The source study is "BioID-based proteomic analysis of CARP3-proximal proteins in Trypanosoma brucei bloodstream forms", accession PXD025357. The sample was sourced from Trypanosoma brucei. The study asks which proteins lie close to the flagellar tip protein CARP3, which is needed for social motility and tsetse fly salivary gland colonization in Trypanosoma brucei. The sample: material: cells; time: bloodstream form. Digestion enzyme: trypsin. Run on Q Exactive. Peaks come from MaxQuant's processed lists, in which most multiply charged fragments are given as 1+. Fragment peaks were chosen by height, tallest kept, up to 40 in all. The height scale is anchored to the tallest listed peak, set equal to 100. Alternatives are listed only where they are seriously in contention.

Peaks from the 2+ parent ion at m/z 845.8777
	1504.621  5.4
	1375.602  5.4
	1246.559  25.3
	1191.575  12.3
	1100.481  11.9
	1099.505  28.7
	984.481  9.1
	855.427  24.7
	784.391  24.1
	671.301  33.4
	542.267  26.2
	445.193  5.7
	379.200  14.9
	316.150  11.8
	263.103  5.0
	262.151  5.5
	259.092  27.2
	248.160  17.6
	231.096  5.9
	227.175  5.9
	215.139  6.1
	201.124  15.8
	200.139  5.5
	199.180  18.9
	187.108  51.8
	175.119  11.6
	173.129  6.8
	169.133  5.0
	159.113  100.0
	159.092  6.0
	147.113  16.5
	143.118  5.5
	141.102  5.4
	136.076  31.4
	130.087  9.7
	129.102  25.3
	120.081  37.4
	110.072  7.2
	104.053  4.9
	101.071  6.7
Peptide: SVEEFDEAIEYMTK - confident
Modifications: none
Calculated monoisotopic mass: 1689.7444 Da
Intensity explained: 79%
Backbone bonds with an ion: 12 of 13
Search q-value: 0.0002
Measured neutral mass: 1689.741 Da
Matched peaks:
	1504.621  5.4 = unassigned
	1375.602  5.4 = y11
	1246.559  25.3 = y10
	1191.575  12.3 = unassigned
	1100.481  11.9 = unassigned
	1099.505  28.7 = y9
	984.481  9.1 = y8
	855.427  24.7 = y7
	784.391  24.1 = y6
	671.301  33.4 = y5
	542.267  26.2 = y4
	445.193  5.7 = b4
	379.200  14.9 = y3
	316.150  11.8 = b3
	263.103  5.0 = int(FD)
	262.151  5.5 = unassigned
	259.092  27.2 = int(EE)
	248.160  17.6 = y2
	231.096  5.9 = int(EE-CO)
	227.175  5.9 = unassigned
	215.139  6.1 = unassigned
	201.124  15.8 = unassigned
	200.139  5.5 = unassigned
	199.180  18.9 = unassigned
	187.108  51.8 = b2
	175.119  11.6 = unassigned
	173.129  6.8 = unassigned
	169.133  5.0 = unassigned
	159.113  100.0 = a2
	159.092  6.0 = unassigned
	147.113  16.5 = y1
	143.118  5.5 = unassigned
	141.102  5.4 = unassigned
	136.076  31.4 = imm(Y)
	130.087  9.7 = y1-NH3
	129.102  25.3 = y1-H2O
	120.081  37.4 = imm(F)
	110.072  7.2 = unassigned
	104.053  4.9 = imm(M)
	101.071  6.7 = unassigned